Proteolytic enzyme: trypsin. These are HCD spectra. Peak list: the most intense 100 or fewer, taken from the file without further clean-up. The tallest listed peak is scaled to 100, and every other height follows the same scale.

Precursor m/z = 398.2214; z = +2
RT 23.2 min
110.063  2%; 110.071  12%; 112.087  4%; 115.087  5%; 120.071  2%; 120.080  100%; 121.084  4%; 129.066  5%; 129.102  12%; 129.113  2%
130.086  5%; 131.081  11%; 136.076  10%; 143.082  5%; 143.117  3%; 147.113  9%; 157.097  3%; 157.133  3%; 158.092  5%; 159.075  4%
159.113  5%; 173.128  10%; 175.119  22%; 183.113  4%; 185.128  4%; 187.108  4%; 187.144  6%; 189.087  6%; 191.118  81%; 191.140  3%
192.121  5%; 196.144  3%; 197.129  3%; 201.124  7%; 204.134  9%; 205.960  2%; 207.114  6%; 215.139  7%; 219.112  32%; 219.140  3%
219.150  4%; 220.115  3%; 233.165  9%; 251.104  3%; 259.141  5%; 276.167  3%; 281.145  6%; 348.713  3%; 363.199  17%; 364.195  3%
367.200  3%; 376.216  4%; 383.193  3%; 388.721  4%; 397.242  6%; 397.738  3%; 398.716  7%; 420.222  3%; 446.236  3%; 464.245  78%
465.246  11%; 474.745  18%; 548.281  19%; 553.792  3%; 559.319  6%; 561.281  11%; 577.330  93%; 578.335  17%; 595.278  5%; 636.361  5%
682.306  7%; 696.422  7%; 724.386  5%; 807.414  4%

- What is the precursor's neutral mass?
  The neutral mass is 794.428 Da, from (m/z − 1.00728) × 2.

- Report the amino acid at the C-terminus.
  R = arginine.

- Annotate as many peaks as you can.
  - 175.119: y1 +R
- 276.167: y2 +T
- 363.199: y3 +S
- 464.245: y4 +T
- 577.330: y5 +I
- 219.112: b2 +AF
- 158.092: y1-NH3
- 259.141: y2-NH3
- 446.236: y4-H2O
- 559.319: y5-H2O
- 191.118: a2
- 187.144: IT-CO internal
- 189.087: TS internal
- 197.129: IT-H2O internal
- 215.139: IT internal
- 112.087: imm R-NH3
- 120.080: imm F
- 129.113: imm R
- 121.084: imm F M+1
- 192.121: a2 M+1
- 220.115: b2 M+1
- 465.246: y4 M+1
- 578.335: y5 M+1

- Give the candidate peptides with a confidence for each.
  AFITSTR (prob. 0.99)

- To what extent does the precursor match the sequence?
  -0.5 ppm, based on a calculated m/z of 398.2216.

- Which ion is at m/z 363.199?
  The signal at m/z 363.199 corresponds to y3, namely the last 3 residues (STR), charge 1+.

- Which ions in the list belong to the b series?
  b2.